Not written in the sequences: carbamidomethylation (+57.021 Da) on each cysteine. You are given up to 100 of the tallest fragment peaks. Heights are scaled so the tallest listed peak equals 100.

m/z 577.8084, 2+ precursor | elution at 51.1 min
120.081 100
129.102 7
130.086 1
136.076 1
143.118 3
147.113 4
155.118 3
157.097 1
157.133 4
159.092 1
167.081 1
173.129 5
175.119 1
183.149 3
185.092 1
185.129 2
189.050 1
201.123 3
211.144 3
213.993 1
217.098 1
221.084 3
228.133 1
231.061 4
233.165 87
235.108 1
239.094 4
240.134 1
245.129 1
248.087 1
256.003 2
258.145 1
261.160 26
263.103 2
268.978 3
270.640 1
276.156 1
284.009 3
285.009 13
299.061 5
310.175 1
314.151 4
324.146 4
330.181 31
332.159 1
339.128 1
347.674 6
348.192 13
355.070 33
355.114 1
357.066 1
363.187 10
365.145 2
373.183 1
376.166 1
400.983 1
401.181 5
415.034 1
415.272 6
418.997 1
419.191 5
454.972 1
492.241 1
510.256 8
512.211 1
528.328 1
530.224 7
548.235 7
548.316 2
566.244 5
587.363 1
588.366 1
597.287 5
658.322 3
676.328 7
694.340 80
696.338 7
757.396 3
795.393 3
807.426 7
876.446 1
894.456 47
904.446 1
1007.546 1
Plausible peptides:
#1 FLSLPSFSEK (prob. 99%)
PTMs: none
Intensity explained: 75%
Measured neutral mass: 1153.602 Da
Peaks accounted for:
147.113,y1
276.156,y2
363.187,y3
510.256,y4
597.287,y5
694.340,y6
347.674,y6(2+)
807.426,y7
894.456,y8
1007.546,y9
261.160,b2
348.192,b3
129.102,y1-H2O
130.086,y1-NH3
258.145,y2-H2O
492.241,y4-H2O
676.328,y6-H2O
876.446,y8-H2O
330.181,b3-H2O
233.165,a2
157.097,int. PS-CO
167.081,int. PS-H2O
173.129,int. LS-CO
183.149,int. LP-CO
185.092,int. PS
201.123,int. LS
211.144,int. LP
217.098,int. SF-H2O
235.108,int. SF
314.151,int. PSF-H2O
332.159,int. PSF
419.191,int. PSFS
548.235,int. PSFSE
120.081,F immonium

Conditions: The sample comes from Homo sapiens. Fragmentation was done with HCD.